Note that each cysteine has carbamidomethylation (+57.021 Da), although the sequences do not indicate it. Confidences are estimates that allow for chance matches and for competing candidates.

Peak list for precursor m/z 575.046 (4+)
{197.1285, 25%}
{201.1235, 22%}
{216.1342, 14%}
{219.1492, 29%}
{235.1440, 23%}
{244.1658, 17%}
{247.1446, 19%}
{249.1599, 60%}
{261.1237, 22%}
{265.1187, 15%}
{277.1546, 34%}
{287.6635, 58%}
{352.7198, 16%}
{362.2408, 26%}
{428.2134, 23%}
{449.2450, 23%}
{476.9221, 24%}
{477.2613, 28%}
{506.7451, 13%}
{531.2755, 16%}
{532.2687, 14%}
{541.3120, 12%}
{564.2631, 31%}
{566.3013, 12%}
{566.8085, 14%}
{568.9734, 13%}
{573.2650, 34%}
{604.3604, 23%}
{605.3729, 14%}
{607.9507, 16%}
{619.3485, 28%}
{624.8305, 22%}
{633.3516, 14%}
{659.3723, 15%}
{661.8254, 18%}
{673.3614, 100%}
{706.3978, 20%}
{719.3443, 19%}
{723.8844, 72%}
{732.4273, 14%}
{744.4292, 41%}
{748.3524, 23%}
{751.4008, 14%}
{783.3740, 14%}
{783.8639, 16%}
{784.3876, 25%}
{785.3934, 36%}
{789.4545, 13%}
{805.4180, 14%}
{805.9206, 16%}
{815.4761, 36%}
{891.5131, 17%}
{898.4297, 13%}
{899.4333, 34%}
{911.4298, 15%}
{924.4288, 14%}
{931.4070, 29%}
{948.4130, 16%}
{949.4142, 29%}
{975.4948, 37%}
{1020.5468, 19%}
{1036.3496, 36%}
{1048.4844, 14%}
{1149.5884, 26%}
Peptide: VYKDLLENSM[Oxidation]LCAGIPDSKK
Confidence in the match: good
Could also be: -
Modifications: oxidation on M10; Molecular formula: C99H165N25O33S2; Intensity explained: 22%; Bonds covered: 8 of 19; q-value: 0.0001; Organism: Homo sapiens; Neutral mass: 2296.155 Da; Order not shown by the fragments: V1-L5, E7-L11, G14-I15, S18-K20
Peak labels:
a(2): 235.1440
y(5)²⁺: 287.6635
y(3): 362.2408
PDSK internal: 428.2134
y(4): 477.2613
b(5): 619.3485
b(11)²⁺: 661.8254
b(6): 732.4273
y(7): 744.4292
y(14)²⁺: 783.3740
y(8): 815.4761
y(9): 975.4948

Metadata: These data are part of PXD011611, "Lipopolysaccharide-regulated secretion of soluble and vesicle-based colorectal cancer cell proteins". Taxonomy: Homo sapiens. The sample: health: colorectal cancer. Proteolysis: trypsin. How were the spectra acquired? On Q Exactive, using HCD.